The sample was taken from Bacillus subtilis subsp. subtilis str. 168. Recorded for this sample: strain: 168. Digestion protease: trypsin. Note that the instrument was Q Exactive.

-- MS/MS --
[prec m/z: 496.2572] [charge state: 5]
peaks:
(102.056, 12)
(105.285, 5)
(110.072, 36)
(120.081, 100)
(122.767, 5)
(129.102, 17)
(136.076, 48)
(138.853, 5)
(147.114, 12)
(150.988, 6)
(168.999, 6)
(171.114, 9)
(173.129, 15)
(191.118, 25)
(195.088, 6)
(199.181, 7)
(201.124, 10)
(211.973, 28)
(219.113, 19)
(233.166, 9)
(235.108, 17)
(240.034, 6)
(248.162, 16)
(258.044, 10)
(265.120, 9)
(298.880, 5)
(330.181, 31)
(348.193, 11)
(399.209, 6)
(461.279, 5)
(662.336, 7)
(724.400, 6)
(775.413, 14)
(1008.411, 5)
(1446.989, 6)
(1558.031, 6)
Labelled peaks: {"147.114": "y1 +K", "248.162": "y2 +T", "724.400": "y6", "235.108": "b2 +FS", "348.193": "b3 +I", "461.279": "b4 +I", "129.102": "y1-H2O", "330.181": "b3-H2O", "173.129": "internal-SI-CO", "195.088": "internal-HG", "201.124": "internal-SI", "102.056": "imm(E)", "110.072": "imm(H)", "120.081": "imm(F)", "136.076": "imm(Y)"}
Top candidate: FSIISQEYNLIHGHNPIEHTK
Confidence in the match: high
Alternatives: none
Formula: C112H169N31O33
Precursor error: -0.1 ppm
Bonds covered: 6 of 20
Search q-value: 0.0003
Organism: Bacillus subtilis
Precursor neutral mass: 2476.250 Da
Order not fixed by the main ion series: F1-S2, S5-N15, P16-H19